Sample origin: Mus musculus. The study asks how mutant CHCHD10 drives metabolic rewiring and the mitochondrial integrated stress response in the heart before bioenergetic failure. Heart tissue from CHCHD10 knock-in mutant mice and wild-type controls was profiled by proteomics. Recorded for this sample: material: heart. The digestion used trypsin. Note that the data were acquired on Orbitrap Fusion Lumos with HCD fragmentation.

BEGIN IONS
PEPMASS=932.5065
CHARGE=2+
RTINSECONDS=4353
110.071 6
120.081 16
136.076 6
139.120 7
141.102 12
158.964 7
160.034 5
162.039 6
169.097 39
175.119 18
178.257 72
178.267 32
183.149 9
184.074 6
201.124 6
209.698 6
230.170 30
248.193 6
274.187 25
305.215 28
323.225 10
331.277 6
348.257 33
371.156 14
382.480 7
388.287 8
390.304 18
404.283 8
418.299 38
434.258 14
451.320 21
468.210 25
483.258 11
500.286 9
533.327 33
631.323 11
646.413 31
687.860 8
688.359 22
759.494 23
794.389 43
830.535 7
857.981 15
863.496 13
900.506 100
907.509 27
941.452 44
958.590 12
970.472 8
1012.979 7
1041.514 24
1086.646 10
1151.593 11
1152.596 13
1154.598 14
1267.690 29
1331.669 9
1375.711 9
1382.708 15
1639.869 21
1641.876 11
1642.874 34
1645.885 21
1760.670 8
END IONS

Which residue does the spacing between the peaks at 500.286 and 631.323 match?
Observed 131.037, residue mass 131.040, matched to methionine (M).

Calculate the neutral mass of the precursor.
1862.998 Da [(m/z − 1.00728) × 2].

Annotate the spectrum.
y1: 175.119
y2: 274.187
y4: 500.286
y5: 631.323
b1: 418.299
b2: 533.327
b3: 646.413
b4: 759.494
b5: 830.535
b6: 958.590
b7: 1086.646
y4-NH3: 483.258
y8-CH4SO: 970.472
y9-CH4SO: 1041.514
y10-CH4SO: 1154.598
y11-CH4SO: 1267.690
y12-CH4SO: 1382.708
a1: 390.304
p-CH4SO 2+: 900.506
whole tag: 305.215

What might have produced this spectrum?
#1 [TMTpro]-LDLIAQQM[Oxidation]MPEVR (0.95)